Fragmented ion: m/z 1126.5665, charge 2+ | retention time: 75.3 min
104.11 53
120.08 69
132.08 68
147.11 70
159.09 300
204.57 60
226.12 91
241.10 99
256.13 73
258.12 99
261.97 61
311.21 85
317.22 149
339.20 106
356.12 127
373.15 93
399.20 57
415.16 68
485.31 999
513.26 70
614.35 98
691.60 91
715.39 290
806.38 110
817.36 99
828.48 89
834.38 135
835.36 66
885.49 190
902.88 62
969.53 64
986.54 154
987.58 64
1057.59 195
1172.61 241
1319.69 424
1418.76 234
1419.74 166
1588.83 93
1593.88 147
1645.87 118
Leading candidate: WADSFGGLVFDATGITEPAGLK
Probability: 0.99
Monoisotopic mass: 2251.1161 Da
Share of listed intensity explained: 74%
Backbone bonds with an ion: 16 of 21
Source protein: 3-oxoacyl-[acyl-carrier-protein] reductase [NADH] (fabG4, I6Y778)
Organism: Mycobacterium tuberculosis
Observed mass: 2251.118 Da
Residues the ladder does not order: W1-A2, S4-F5, G7-L8, P18-A19, G20-L21
Annotation: 147.11 -> y(1) | 317.22 -> y(3) | 485.31 -> y(5) | 614.35 -> y(6) | 715.39 -> y(7) | 828.48 -> y(8) | 885.49 -> y(9) | 986.54 -> y(10) | 1057.59 -> y(11) | 1172.61 -> y(12) | 1319.69 -> y(13) | 1418.76 -> y(14) | 1588.83 -> y(16) | 1645.87 -> y(17) | 258.12 -> b(2) | 373.15 -> b(3) | 834.38 -> b(8) | 969.53 -> y(10)-NH3 | 806.38 -> a(8) | 226.12 -> int PAG | 339.20 -> int PAGL | 120.08 -> imm F | 159.09 -> imm W

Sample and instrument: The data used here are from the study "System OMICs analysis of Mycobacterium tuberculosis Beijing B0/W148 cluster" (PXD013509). Sampled organism(s): Mycobacterium tuberculosis. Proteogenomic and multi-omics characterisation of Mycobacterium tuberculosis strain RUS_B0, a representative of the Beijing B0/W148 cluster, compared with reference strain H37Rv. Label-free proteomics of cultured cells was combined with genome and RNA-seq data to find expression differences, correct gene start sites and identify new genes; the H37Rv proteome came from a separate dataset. Experimental condition: material: cells; medium: Middlebrook 7H9 with OADC; extract: whole-cell lysate, in-gel trypsin digest. Digestion enzyme: trypsin. MS/MS acquired on Q Exactive.